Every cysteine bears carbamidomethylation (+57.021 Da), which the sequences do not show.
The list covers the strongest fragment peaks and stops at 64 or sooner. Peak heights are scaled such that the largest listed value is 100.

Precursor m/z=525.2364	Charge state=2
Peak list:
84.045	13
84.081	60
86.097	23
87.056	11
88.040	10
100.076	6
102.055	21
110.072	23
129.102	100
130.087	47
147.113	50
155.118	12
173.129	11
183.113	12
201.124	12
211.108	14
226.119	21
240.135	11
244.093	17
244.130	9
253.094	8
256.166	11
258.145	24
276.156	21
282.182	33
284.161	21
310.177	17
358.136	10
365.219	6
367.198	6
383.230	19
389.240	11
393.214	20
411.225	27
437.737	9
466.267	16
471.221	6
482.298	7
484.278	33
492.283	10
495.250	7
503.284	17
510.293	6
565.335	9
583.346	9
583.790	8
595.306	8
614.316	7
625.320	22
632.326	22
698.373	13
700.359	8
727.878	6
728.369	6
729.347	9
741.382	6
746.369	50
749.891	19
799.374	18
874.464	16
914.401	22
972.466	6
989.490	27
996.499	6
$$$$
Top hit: unidentified
Precursor neutral mass: 1048.458 Da

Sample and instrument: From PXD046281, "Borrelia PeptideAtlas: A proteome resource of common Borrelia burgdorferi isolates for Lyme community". The sample was taken from Borreliella burgdorferi. Experimental condition: run type: fraction series; strain: B31-5A4; extract: total proteome, high pH reversed-phase fractionation; fraction: fraction 8.